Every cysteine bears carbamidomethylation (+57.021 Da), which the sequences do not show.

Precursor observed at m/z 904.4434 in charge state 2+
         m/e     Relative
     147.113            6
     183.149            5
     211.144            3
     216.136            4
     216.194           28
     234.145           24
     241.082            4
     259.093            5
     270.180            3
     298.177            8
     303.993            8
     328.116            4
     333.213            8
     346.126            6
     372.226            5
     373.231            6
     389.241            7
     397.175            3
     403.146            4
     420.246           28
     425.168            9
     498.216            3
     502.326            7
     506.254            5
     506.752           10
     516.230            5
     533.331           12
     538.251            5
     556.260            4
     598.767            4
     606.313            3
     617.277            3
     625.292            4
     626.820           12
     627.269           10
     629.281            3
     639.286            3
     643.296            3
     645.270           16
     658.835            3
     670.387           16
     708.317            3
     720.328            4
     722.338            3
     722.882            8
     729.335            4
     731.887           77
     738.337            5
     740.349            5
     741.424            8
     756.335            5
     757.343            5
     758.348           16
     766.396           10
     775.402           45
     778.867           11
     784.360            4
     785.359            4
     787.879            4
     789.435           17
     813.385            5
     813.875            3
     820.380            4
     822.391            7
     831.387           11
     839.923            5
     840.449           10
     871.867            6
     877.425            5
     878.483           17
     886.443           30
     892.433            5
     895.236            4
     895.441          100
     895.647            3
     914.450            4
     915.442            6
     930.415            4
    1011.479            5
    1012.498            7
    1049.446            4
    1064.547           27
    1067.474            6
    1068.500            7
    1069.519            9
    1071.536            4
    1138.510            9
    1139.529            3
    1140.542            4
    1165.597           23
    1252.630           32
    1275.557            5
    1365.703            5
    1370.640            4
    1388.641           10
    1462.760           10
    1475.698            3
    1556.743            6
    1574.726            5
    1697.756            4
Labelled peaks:
m/z 147.113: y1 +K
m/z 234.145: y2 +S
m/z 333.213: y3 +V
m/z 420.246: y4 +S
m/z 533.331: y5 +L
m/z 670.387: y6 +H
m/z 741.424: y7 +A
m/z 878.483: y8 +H
m/z 1064.547: y10 +GE
m/z 1165.597: y11 +T
m/z 1252.630: y12 +S
m/z 626.820: y12^2+
m/z 1365.703: y13 +L
m/z 1462.760: y14 +P
m/z 731.887: y14^2+
m/z 775.402: y15^2+ +S
m/z 839.923: y16^2+ +E
m/z 259.093: b2 +EE
m/z 346.126: b3 +S
m/z 556.260: b5 +PL
m/z 643.296: b6 +S
m/z 930.415: b9 +TGE
m/z 1067.474: b10 +H
m/z 1138.510: b11 +A
m/z 1275.557: b12 +H
m/z 1388.641: b13 +L
m/z 738.337: b14^2+ +S
m/z 1574.726: b15 +V
m/z 787.879: b15^2+
m/z 831.387: b16^2+ +S
m/z 216.136: y2-H2O
m/z 722.882: y14-H2O^2+
m/z 766.396: y15-H2O^2+
m/z 241.082: b2-H2O
m/z 328.116: b3-H2O
m/z 425.168: b4-H2O
m/z 538.251: b5-H2O
m/z 625.292: b6-H2O
m/z 1049.446: b10-H2O
m/z 629.281: b12-H2O^2+
m/z 1370.640: b13-H2O
m/z 729.335: b14-H2O^2+
m/z 1556.743: b15-H2O
m/z 778.867: b15-H2O^2+
m/z 822.391: b16-H2O^2+
m/z 895.441: prec-H2O^2+
m/z 183.149: internal-PL-CO
m/z 211.144: internal-PL
m/z 298.177: internal-SPL
Interpretation: EESPLSTGEHAHLSVSK (prob. 0.99)
Mods: none | Formula: C76H122N22O29 | Monoisotopic mass: 1806.8748 Da | Explained intensity: 66% | Bonds covered: 15 of 16 | From protein: A-kinase anchoring protein 12 (AKAP12, A0A3Q1MSB2) | Location: 1580-1596 | Neutral mass: 1806.872 Da | Order not fixed by the main ion series: G8-E9

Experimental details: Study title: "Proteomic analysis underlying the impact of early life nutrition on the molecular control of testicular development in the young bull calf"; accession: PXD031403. The specimen is from Bos taurus. Experimental condition: material: testes parenchyma. The enzyme used for digestion was trypsin. Instrument used: Q Exactive. Fragmentation used: HCD.